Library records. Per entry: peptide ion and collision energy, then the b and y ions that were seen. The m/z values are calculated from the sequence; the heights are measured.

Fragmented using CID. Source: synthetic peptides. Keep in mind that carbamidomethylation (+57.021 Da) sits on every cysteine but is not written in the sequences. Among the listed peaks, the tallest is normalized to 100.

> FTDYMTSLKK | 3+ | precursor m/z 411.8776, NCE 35
```
mz:138.108, height:1, assignment:y2^2+
mz:147.113, height:2, assignment:y1
mz:194.650, height:1, assignment:y3^2+
mz:238.166, height:2, assignment:y4^2+
mz:249.123, height:16, assignment:b2
mz:275.208, height:1, assignment:y2
mz:288.689, height:5, assignment:y5^2+
mz:354.210, height:2, assignment:y6^2+
mz:364.150, height:2, assignment:b3
mz:388.292, height:4, assignment:y3
mz:435.741, height:15, assignment:y7^2+
mz:475.324, height:11, assignment:y4
mz:493.255, height:100, assignment:y8^2+
mz:527.214, height:6, assignment:b4
mz:543.779, height:66, assignment:y9^2+
mz:544.260, height:40, assignment:b9^2+
mz:576.372, height:10, assignment:y5
mz:658.254, height:3, assignment:b5
mz:707.412, height:5, assignment:y6
mz:759.302, height:1, assignment:b6
mz:846.334, height:1, assignment:b7
mz:870.475, height:1, assignment:y7
mz:959.418, height:1, assignment:b8
mz:985.502, height:1, assignment:y8
```

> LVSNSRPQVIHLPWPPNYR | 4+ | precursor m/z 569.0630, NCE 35
```
mz:175.119, height:6, assignment:y1
mz:213.160, height:68, assignment:b2
mz:275.143, height:3, assignment:y4^2+
mz:300.192, height:6, assignment:b3
mz:323.669, height:44, assignment:y5^2+
mz:329.188, height:2, assignment:b6^2+
mz:338.182, height:3, assignment:y2
mz:411.235, height:2, assignment:b11^3+
mz:414.235, height:10, assignment:b4
mz:431.568, height:1, assignment:y10^3+
mz:448.930, height:9, assignment:b12^3+
mz:452.225, height:4, assignment:y3
mz:465.235, height:68, assignment:y7^2+
mz:481.281, height:5, assignment:b13^3+
mz:491.277, height:7, assignment:b9^2+
mz:501.267, height:15, assignment:b5
mz:507.277, height:6, assignment:y12^3+
mz:521.777, height:19, assignment:y8^2+
mz:539.628, height:8, assignment:y13^3+
mz:543.307, height:40, assignment:b14^3+
mz:547.819, height:25, assignment:b10^2+
mz:549.278, height:51, assignment:y4
mz:575.658, height:2, assignment:b15^3+
mz:590.307, height:4, assignment:y9^2+
mz:591.662, height:12, assignment:y14^3+
mz:616.349, height:33, assignment:b11^2+
mz:620.672, height:24, assignment:y15^3+
mz:646.331, height:69, assignment:y5
mz:657.368, height:7, assignment:b6
mz:658.687, height:46, assignment:y16^3+
mz:672.891, height:44, assignment:b12^2+
mz:696.383, height:4, assignment:y11^2+
mz:700.378, height:4, assignment:b18^3+
mz:720.720, height:100, assignment:y18^3+
mz:754.421, height:7, assignment:b7
mz:760.412, height:16, assignment:y12^2+
mz:808.938, height:6, assignment:y13^2+
mz:814.457, height:52, assignment:b14^2+
mz:832.410, height:8, assignment:y6
mz:882.479, height:3, assignment:b8
mz:886.989, height:2, assignment:y14^2+
mz:911.510, height:1, assignment:b16^2+
mz:929.463, height:44, assignment:y7
mz:930.505, height:23, assignment:y15^2+
mz:968.531, height:1, assignment:b17^2+
mz:981.548, height:1, assignment:b9
mz:1042.547, height:3, assignment:y8
mz:1080.577, height:1, assignment:y18^2+
mz:1094.632, height:1, assignment:b10
mz:1179.606, height:1, assignment:y9
mz:1231.691, height:1, assignment:b11
mz:1344.775, height:1, assignment:b12
```

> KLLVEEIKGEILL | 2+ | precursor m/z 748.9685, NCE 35
```
mz:242.186, height:3, assignment:b2
mz:245.186, height:4, assignment:y2
mz:355.270, height:9, assignment:b3
mz:356.716, height:1, assignment:b6^2+
mz:358.270, height:2, assignment:y3
mz:393.260, height:1, assignment:y7^2+
mz:413.258, height:6, assignment:b7^2+
mz:454.339, height:27, assignment:b4
mz:477.305, height:1, assignment:b8^2+
mz:487.313, height:1, assignment:y4
mz:505.816, height:2, assignment:b9^2+
mz:522.303, height:1, assignment:y9^2+
mz:544.334, height:1, assignment:y5
mz:570.337, height:15, assignment:b10^2+
mz:571.837, height:1, assignment:y10^2+
mz:583.381, height:19, assignment:b5
mz:626.879, height:34, assignment:b11^2+
mz:628.379, height:1, assignment:y11^2+
mz:672.429, height:18, assignment:y6
mz:683.421, height:100, assignment:b12^2+
mz:684.921, height:3, assignment:y12^2+
mz:712.424, height:19, assignment:b6
mz:785.513, height:14, assignment:y7
mz:825.508, height:61, assignment:b7
mz:914.556, height:14, assignment:y8
mz:953.603, height:24, assignment:b8
mz:1010.624, height:4, assignment:b9
mz:1043.598, height:29, assignment:y9
mz:1139.667, height:18, assignment:b10
mz:1142.667, height:21, assignment:y10
mz:1252.751, height:22, assignment:b11
mz:1255.751, height:21, assignment:y11
mz:1365.835, height:1, assignment:b12
mz:1368.835, height:10, assignment:y12
```